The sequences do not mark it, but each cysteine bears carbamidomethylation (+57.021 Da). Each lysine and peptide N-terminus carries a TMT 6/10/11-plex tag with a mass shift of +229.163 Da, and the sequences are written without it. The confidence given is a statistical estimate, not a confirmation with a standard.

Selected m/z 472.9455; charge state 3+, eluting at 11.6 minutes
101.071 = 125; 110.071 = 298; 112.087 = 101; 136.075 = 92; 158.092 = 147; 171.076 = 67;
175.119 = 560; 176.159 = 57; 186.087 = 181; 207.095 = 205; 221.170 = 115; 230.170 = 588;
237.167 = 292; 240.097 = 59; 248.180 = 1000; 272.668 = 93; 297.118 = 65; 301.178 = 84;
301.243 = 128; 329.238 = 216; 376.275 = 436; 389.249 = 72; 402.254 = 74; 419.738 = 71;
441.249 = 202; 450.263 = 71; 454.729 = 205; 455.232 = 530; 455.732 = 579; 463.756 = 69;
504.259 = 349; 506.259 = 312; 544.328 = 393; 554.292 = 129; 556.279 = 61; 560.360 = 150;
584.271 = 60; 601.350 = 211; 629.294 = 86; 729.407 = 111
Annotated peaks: 376.28 = y1; 237.17 = y2 2+; 560.36 = y3; 402.25 = b2; 544.33 = b4; 601.35 = b5; 729.41 = b6; 101.07 = immonium Q; 230.17 = whole tag
Matches:
- ATAAGQQSPK, 99%
PTMs: only the fixed ones
Elemental formula: C55[13C]8H107N15[15N]2O19
Monoisotopic mass: 1415.8138 Da
Share of listed intensity explained: 28%
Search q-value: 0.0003
Organism: Oceanidesulfovibrio marinus
Neutral mass: 1415.815 Da
Residues whose order the peaks leave open: A1-T2

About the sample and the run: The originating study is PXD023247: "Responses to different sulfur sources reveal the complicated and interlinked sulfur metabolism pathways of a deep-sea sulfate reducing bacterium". Origin (species): Oceanidesulfovibrio marinus. Recorded for this sample: run type: fraction series; strain: CS1; material: cells. Digestion enzyme: trypsin. The instrument in this experiment was Q Exactive Plus; ions were fragmented by HCD.